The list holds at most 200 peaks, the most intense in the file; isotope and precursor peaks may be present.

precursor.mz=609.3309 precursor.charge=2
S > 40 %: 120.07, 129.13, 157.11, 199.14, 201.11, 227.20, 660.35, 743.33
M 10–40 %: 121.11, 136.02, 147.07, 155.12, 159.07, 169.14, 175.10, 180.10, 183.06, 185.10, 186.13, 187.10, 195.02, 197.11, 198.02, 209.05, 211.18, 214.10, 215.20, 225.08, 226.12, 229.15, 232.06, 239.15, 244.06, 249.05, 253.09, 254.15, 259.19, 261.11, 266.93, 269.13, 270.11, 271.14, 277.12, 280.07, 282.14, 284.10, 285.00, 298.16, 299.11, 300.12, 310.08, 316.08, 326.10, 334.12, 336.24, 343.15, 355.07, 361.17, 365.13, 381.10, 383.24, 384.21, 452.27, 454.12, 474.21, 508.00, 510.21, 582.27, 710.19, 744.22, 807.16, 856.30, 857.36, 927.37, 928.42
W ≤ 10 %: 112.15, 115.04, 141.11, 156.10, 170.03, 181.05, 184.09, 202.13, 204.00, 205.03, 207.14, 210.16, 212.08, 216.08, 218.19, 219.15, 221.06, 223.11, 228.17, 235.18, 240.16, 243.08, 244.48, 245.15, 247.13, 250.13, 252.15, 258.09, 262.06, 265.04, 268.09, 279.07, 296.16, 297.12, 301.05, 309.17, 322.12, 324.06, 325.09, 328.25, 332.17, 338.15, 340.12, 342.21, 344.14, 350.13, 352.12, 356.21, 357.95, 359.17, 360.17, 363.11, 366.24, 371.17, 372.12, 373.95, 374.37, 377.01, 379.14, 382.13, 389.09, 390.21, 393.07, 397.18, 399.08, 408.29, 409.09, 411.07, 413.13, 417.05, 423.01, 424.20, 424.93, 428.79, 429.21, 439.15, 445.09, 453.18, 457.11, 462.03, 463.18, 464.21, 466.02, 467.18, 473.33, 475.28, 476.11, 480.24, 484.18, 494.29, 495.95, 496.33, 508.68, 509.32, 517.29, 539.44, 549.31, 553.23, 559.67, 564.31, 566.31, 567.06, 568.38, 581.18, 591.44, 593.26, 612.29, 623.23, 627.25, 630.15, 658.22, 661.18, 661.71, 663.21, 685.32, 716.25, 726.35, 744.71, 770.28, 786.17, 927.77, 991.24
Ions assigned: 175.10 (y1); 232.06 (y2); 361.17 (y3); 474.21 (y4); 660.35 (y6); 496.33 (y9 2+); 227.20 (b2); 298.16 (b3); 157.11 (y1-H2O); 214.10 (y2-H2O); 343.15 (y3-H2O); 209.05 (b2-H2O); 726.35 (b7-H2O); 199.14 (a2); 270.11 (a3); 383.24 (a4); 475.28 (y4 M+1); 661.18 (y6 M+1)
Possible peptides:
- LLALM[Oxidation]GELEGR	0.99
Explained intensity: 19% | Backbone bonds with an ion: 7 of 10 | Protein's organism: Escherichia coli | Residues the ladder does not order: L4-M5, G6-E7

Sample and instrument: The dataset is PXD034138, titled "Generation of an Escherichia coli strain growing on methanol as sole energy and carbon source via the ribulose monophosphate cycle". In terms of species, the sample is from Escherichia coli. Conditions of this sample: material: cells. The protease used was trypsin. Acquired on Orbitrap Fusion Lumos. The fragment scans are low resolution (about ±0.5 m/z).